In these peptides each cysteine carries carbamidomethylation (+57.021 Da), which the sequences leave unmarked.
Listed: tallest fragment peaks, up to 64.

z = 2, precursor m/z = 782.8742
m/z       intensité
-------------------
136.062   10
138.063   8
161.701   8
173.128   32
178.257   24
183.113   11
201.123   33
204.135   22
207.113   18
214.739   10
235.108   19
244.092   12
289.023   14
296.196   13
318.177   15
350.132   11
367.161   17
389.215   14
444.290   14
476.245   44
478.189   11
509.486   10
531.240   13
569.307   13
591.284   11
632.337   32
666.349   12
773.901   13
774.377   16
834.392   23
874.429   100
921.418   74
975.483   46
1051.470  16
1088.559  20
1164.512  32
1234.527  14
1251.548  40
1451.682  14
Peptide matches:
1. ISLSNESSN[Deamidated]GVSANGK (0.98)
PTMs: deamidation on N9 | Molecular formula: C62H105N19O28 | Monoisotopic mass: 1563.7376 Da | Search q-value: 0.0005 | From protein: Glycogen phosphorylase, liver form (Pygl, Q9ET01) | Position in protein: 835-850 | Species: Mus musculus | Observed mass: 1563.734 Da | Order taken from the database: N5-E6, S8-N9, G10-V11, G15-K16
Annotated peaks: a2 = 173.128, b2-H2O = 183.113, b2 = 201.123, y2 = 204.135, internal NE = 244.092, b3-H2O = 296.196, y3 = 318.177, y4 = 389.215, y5 = 476.245, y7 = 632.337, precursor-NH3++ = 774.377, y9 = 834.392, y10 = 921.418, y12 = 1164.512, y13-NH3 = 1234.527, y13 = 1251.548, y15 = 1451.682

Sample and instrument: The origin of the sample is Mus musculus. Experimental condition: material: liver; time: adult; extract: 80S ribosome (monosome) proteins. Digestion was done with trypsin. Mass spectrometer Orbitrap Fusion Lumos, fragmentation HCD.